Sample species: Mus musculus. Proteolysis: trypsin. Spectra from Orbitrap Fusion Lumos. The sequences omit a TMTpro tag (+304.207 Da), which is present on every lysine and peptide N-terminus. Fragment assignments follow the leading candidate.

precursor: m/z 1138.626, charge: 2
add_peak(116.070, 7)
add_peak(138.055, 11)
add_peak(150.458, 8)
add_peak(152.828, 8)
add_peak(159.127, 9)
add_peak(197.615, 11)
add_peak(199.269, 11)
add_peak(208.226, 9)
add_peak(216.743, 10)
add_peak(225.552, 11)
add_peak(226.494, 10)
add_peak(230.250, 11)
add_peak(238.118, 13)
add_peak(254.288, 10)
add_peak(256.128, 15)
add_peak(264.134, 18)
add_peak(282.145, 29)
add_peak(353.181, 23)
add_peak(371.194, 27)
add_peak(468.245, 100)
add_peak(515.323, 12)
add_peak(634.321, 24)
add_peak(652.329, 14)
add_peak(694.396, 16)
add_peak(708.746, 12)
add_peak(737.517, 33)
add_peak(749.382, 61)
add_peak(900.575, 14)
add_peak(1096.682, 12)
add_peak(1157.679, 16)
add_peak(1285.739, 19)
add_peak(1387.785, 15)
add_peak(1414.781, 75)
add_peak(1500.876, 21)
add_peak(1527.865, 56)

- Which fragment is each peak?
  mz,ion
116.070,y1
256.128,y3-H2O
264.134,internal PPS-H2O
282.145,internal PPS
353.181,y4-H2O
371.194,y4
468.245,y5
634.321,y7-H2O
652.329,y7
737.517,b1
749.382,y8
900.575,b2
1157.679,b4
1285.739,b5
1414.781,b6
1527.865,b7

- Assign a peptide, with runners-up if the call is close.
  KYQEQELPPSPPSAP
Probability correct: 99%

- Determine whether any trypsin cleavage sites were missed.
  Number missed: 1, directly after K1.

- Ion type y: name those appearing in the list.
  y1, y4, y5, y7 and y8.

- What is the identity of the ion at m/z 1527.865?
  The annotation at m/z 1527.865 is b7, which stands for the first 7 residues (KYQEQEL), charge 1+.